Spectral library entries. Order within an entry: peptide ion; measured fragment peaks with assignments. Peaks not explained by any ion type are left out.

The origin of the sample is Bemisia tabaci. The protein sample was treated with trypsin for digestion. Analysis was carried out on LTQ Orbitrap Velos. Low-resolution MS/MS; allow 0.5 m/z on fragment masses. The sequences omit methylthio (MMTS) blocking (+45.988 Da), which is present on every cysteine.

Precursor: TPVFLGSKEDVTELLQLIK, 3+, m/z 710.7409
614.3 30 y5
677.2 40 y18+++
727.6 24 y6
758.7 24 y13++ or b14++
787.0 45 y14++
815.4 17 b15++
843.5 37 y15++
856.5 22 y7
879.5 38 b16++
917.0 58 y16++
936.1 40 b17++
957.5 30 y8
966.5 27 y17++
992.5 100 b18++
How sure: near certain, 99%

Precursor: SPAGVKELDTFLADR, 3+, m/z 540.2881
412.5 23 b5
449.4 18 b9++
474.3 100 y4
475.4 14 y4 isotope
490.9 20 b10-H2O++
499.9 23 b10++
522.3 11 b6-H2O
564.4 45 b11-H2O++
573.2 29 b11++
604.5 13 y10++
621.2 55 y5 or b12-H2O++
630.0 28 b12++
682.5 43 y12++
718.1 68 y13++
722.4 18 y6
897.4 12 b9
How sure: near certain, 99%